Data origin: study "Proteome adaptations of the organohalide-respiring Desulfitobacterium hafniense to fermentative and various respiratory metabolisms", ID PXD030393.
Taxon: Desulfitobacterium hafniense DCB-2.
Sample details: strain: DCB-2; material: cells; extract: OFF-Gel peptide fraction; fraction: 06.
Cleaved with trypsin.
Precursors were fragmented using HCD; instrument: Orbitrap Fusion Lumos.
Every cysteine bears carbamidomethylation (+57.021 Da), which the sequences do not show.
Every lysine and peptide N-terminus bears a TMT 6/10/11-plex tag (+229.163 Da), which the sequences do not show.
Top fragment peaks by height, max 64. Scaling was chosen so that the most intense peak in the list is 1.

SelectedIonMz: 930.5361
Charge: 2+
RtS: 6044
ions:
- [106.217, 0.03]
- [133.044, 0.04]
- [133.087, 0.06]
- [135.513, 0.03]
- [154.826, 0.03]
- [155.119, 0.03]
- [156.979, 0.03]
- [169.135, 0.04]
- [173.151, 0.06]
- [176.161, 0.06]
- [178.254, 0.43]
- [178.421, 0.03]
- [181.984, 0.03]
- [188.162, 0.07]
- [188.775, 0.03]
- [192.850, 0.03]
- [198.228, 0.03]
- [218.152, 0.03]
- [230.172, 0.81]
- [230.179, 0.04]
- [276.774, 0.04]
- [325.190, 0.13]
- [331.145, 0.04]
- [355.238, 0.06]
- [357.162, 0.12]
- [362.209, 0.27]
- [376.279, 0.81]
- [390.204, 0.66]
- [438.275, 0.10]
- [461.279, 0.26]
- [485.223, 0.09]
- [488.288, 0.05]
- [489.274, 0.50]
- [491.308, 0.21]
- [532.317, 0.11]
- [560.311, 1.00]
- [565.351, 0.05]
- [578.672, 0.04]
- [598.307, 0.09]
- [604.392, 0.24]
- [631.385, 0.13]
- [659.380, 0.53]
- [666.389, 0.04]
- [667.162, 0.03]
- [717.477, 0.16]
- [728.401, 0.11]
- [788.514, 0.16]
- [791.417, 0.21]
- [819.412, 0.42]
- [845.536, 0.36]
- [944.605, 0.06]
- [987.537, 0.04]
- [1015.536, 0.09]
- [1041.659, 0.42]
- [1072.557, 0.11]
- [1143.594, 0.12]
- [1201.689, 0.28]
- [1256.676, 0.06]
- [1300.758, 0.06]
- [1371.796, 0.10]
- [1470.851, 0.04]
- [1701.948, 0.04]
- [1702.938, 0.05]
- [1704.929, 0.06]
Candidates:
1. CVAVCPVGALIDK, firm
Chemical formula: C76[13C]8H144N18[15N]2O22S2
Precursor error: +8.7 ppm
Share of listed intensity explained: 83%
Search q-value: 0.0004
From protein: 4Fe-4S ferredoxin, iron-sulphur binding, conserved site (Dhaf_3777, B8FRN3)
Protein positions: 197-209
Protein's organism: Desulfitobacterium hafniense
Neutral mass: 1859.058 Da
Order not fixed by the main ion series: none
Matched peaks: [(133.04, "immonium C(cam)"), (230.17, "intact tag"), (325.19, "int(PVGA)"), (331.15, "int(AVC)"), (355.24, "int(GALI)"), (357.16, "int(VCP)"), (362.21, "a1"), (376.28, "y1"), (390.20, "b1"), (438.28, "int(PVGAL)"), (461.28, "a2"), (489.27, "b2"), (491.31, "y2"), (532.32, "a3"), (560.31, "b3"), (604.39, "y3"), (631.39, "a4"), (659.38, "b4"), (717.48, "y4"), (788.51, "y5"), (791.42, "a5"), (819.41, "b5"), (845.54, "y6"), (944.61, "y7"), (987.54, "a7"), (1015.54, "b7"), (1041.66, "y8"), (1072.56, "b8"), (1143.59, "b9"), (1201.69, "y9"), (1256.68, "b10"), (1300.76, "y10"), (1371.80, "y11")]